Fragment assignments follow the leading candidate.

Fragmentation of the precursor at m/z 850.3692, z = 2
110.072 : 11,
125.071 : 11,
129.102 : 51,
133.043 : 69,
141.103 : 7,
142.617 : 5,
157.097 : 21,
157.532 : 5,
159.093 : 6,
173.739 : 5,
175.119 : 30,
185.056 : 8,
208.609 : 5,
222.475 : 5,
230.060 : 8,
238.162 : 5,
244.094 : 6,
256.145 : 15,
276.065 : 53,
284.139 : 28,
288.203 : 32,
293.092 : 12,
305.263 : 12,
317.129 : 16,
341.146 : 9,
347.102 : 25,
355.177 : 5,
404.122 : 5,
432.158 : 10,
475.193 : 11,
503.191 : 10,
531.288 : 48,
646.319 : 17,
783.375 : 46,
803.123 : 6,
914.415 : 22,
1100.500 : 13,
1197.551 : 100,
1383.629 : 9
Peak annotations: 1197.55 (y10) | 133.04 (imm C(cam)) | 276.07 (int(C[+57.0215]D)) | 129.10 (a2) | 531.29 (y5) | 783.38 (y7) | 288.20 (y2) | 175.12 (y1) | 284.14 (int(PW)) | 347.10 (int(C[+57.0215]DA)) | 914.42 (y8) | 157.10 (b2) | 646.32 (y6) | 317.13 (b3) | 256.15 (int(PW-CO)) | 1100.50 (y9) | 110.07 (imm H) | 503.19 (b5) | 432.16 (b4) | 1383.63 (y12) | 244.09 (int(GGE)) | 159.09 (imm W) | 355.18 (int(APW))
Possible identities:
* GVC[+57.0215]DAPWMHDGGEIR, probability 0.99
Mods: carbamidomethylation on C3
Calculated mass: 1698.7243 Da
Error: -0.2 ppm
Cleavages seen: 11 of 14
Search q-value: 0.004
Source protein: Membrane protein (H16_A0993, Q0KCY5)

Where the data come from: Species: Cupriavidus necator H16. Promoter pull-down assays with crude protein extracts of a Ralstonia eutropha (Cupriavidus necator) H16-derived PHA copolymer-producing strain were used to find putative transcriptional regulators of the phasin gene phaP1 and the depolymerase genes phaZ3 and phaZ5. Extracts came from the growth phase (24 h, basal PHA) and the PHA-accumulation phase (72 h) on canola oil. Proteins were proteolysed with trypsin. The instrument used was Q Exactive HF. Charge deconvolution was applied to those fragments whose charge was readable.